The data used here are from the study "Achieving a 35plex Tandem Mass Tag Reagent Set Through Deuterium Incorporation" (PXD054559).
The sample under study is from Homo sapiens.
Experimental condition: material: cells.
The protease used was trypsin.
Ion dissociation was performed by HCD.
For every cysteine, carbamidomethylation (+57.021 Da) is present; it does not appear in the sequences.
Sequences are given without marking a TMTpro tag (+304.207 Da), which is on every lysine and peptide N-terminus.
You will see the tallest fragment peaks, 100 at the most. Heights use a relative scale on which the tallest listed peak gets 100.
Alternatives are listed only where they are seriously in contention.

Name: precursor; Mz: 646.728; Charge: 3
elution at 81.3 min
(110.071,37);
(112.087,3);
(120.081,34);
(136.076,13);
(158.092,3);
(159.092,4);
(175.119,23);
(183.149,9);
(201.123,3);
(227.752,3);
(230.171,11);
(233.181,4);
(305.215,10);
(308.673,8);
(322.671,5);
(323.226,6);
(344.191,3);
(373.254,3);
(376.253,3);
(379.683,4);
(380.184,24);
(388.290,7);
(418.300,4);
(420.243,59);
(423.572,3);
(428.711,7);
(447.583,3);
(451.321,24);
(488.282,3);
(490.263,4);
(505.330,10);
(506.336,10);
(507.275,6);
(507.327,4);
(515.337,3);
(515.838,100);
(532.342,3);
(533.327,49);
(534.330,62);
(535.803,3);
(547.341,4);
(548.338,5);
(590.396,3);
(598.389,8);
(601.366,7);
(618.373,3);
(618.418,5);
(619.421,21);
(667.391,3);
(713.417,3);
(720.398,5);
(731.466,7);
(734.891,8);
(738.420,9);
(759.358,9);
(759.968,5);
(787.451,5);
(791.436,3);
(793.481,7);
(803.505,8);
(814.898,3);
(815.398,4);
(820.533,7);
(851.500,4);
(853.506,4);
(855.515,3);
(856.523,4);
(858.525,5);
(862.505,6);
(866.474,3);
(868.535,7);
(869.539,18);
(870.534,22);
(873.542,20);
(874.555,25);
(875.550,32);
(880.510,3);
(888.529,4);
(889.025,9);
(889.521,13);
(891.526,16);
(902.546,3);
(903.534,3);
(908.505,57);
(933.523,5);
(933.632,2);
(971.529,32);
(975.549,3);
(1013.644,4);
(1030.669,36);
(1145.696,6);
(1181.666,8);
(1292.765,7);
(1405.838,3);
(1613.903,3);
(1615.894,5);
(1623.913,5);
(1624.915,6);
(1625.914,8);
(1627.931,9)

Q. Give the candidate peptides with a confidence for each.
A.
1. DLLFDPLGGVKR (almost certain, 99%)

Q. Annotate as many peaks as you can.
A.
| m/z | ion |
|---|---|
| 175.119 | y1 |
| 820.533 | y5 |
| 1030.669 | y7 |
| 515.838 | y7++ |
| 1145.696 | y8 |
| 1292.765 | y9 |
| 1405.838 | y10 |
| 759.968 | y11++ |
| 420.243 | b1 |
| 533.327 | b2 |
| 793.481 | b4 |
| 908.505 | b5 |
| 158.092 | y1-NH3 |
| 590.396 | y2-NH3 |
| 803.505 | y5-NH3 |
| 1013.644 | y7-NH3 |
| 507.327 | y7-NH3++ |
| 505.330 | a2 |
| 618.418 | a3 |
| 880.510 | a5 |
| 112.087 | R-NH3 immonium |
| 120.081 | F immonium |
| 305.215 | tag ion |

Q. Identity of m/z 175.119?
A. That peak, m/z 175.119, is y1: the last residue (R), charge 1+.